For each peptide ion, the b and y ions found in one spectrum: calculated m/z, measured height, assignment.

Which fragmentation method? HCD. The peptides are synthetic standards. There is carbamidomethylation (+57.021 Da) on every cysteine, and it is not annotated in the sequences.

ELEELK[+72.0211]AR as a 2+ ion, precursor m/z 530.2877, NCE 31
175.119 | 55 y1
243.134 | 37 b2
246.156 | 65 y2
280.182 | 10 y4++
372.177 | 10 b3
446.272 | 86 y3
465.766 | 1 y7++
501.219 | 4 b4
559.356 | 98 y4
614.303 | 2 b5
688.399 | 89 y5
817.441 | 100 y6
885.456 | 4 b7
930.525 | 7 y7

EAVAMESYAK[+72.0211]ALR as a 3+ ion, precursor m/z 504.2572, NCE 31
175.119 | 22 y1
201.087 | 16 b2
280.182 | 7 y4++
288.203 | 19 y2
300.155 | 10 b3
315.700 | 7 y5++
359.240 | 44 y3
371.193 | 7 b4
397.232 | 7 y6++
440.748 | 1 y7++
502.233 | 5 b5
505.269 | 100 y8++
559.356 | 52 y4
570.790 | 1 y9++
576.766 | 2 b10++
606.308 | 1 y10++
630.393 | 65 y5
631.276 | 3 b6
718.308 | 3 b7
793.457 | 18 y6
880.489 | 19 y7
881.371 | 1 b8
1009.531 | 10 y8
1140.572 | 1 y9
1152.524 | 1 b10
1211.609 | 1 y10
1223.561 | 1 b11

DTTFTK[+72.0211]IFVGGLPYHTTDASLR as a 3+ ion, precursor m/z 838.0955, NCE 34
175.119 | 100 y1
217.082 | 15 b2
288.203 | 23 y2
446.272 | 35 y4
450.730 | 12 y8++
532.262 | 72 y9++
580.788 | 18 y10++
662.347 | 14 y6
694.352 | 20 y13++
743.886 | 9 y14++
763.394 | 34 y7
817.420 | 23 y15++
873.962 | 10 y16++
875.446 | 10 b15++
900.453 | 26 y8
1160.569 | 94 y10
1330.675 | 12 y12
1387.696 | 41 y13
1486.765 | 11 y14

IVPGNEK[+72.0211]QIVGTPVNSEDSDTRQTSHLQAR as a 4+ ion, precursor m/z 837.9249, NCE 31
175.119 | 54 y1
213.160 | 18 b2
246.156 | 4 y2
469.751 | 3 b8++
470.752 | 3 y8++
526.293 | 15 b9++
599.326 | 64 y10++
604.338 | 4 b11++
624.358 | 2 y5
680.995 | 45 y18+++
714.677 | 6 y19+++
757.869 | 3 y13++
804.402 | 2 y22+++
822.390 | 14 y14++
865.906 | 8 y15++
922.928 | 100 y16++
938.494 | 56 b8
972.462 | 13 y17++
1020.988 | 83 y18++
1046.180 | 33 y28+++
1051.578 | 10 b9
1071.512 | 27 y19++
1100.023 | 38 y20++
1149.557 | 38 y21++
1206.099 | 15 y22++
1308.716 | 2 b12
1312.672 | 3 y11

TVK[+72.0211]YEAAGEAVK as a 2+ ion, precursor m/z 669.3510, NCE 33
147.113 | 21 y1
201.123 | 25 b2
246.181 | 6 y2
317.218 | 16 y3
401.239 | 30 b3
503.282 | 18 y5
569.293 | 13 y10++
574.320 | 23 y6
645.357 | 43 y7
774.399 | 65 y8
937.463 | 100 y9
1137.579 | 68 y10

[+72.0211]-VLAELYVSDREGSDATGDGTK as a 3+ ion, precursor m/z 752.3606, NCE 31
147.113 | 30 y1
172.097 | 15 b1
248.160 | 15 y2
285.181 | 100 b2
305.182 | 48 y3
356.218 | 72 b3
485.261 | 59 b4
519.223 | 2 y11++
578.278 | 8 y6
597.273 | 9 y12++
598.345 | 15 b5
649.315 | 13 y7
654.787 | 11 y13++
674.343 | 3 b11++
698.303 | 42 y14++
747.837 | 57 y15++
761.408 | 20 b6
764.342 | 1 y8
829.369 | 65 y16++
860.476 | 4 b7
885.911 | 28 y17++
908.396 | 15 y10
947.508 | 4 b8
950.432 | 48 y18++
975.950 | 1 b18++
985.951 | 52 y19++
1037.438 | 5 y11
1042.493 | 9 y20++
1218.636 | 1 b10
1395.598 | 3 y14
1404.701 | 3 b12
1494.667 | 4 y15
1657.730 | 4 y16

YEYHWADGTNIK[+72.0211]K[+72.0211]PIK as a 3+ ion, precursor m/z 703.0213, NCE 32
147.113 | 75 y1
260.197 | 11 y2
293.113 | 22 b2
357.250 | 100 y3
379.245 | 9 y5++
435.787 | 2 y6++
456.177 | 10 b3
483.193 | 10 b7++
511.704 | 3 b8++
557.366 | 54 y4
562.228 | 6 b9++
593.235 | 6 b4
619.249 | 5 b10++
675.791 | 1 b11++
757.482 | 86 y5
779.315 | 17 b5
850.352 | 14 b6
870.566 | 36 y6
965.379 | 3 b7
972.497 | 2 y15++
984.609 | 20 y7
1022.400 | 11 b8
1123.448 | 18 b9
1237.491 | 10 b10
1350.575 | 4 b11
1550.691 | 5 b12

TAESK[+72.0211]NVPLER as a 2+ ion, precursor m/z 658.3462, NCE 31
173.092 | 46 b2
175.119 | 22 y1
302.135 | 14 b3
304.162 | 5 y2
352.167 | 1 b6++
364.208 | 1 y6++
389.167 | 7 b4
417.246 | 5 y3
464.267 | 3 y7++
506.769 | 1 b9++
507.783 | 2 y8++
514.298 | 100 y4
572.304 | 3 y9++
607.822 | 1 y10++
613.367 | 25 y5
703.326 | 5 b6
727.410 | 40 y6
802.394 | 5 b7
899.447 | 2 b8
927.526 | 16 y7
1012.531 | 1 b9
1014.558 | 35 y8
1141.573 | 1 b10
1143.600 | 16 y9
1214.638 | 1 y10

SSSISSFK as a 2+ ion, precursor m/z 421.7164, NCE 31
175.071 | 57 b2
234.626 | 1 y4++
262.103 | 6 b3
291.168 | 2 y5++
294.181 | 22 y2
334.684 | 1 y6++
375.187 | 3 b4
378.200 | 2 y7++
381.213 | 19 y3
462.219 | 1 b5
468.245 | 63 y4
549.251 | 1 b6
581.329 | 35 y5
668.361 | 100 y6
696.320 | 1 b7
755.393 | 25 y7

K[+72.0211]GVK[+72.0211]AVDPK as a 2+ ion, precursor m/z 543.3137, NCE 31
147.113 | 15 y1
244.166 | 100 y2
258.145 | 12 b2
279.168 | 1 b4++
359.193 | 4 y3
443.256 | 2 y8++
470.261 | 1 b8++
529.298 | 3 y5
557.329 | 9 b4
628.366 | 8 b5
727.435 | 5 b6
729.414 | 10 y6
828.483 | 2 y7
842.462 | 14 b7
885.504 | 7 y8

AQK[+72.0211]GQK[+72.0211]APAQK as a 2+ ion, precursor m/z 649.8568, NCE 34
147.113 | 21 y1
200.103 | 25 b2
275.171 | 14 y2
346.208 | 9 y3
400.219 | 28 b3
443.261 | 100 y4
457.241 | 10 b4
514.298 | 28 y5
550.309 | 12 y9++
585.299 | 7 b5
714.414 | 16 y6
785.415 | 6 b6
842.473 | 10 y7
899.495 | 57 y8
1099.611 | 26 y9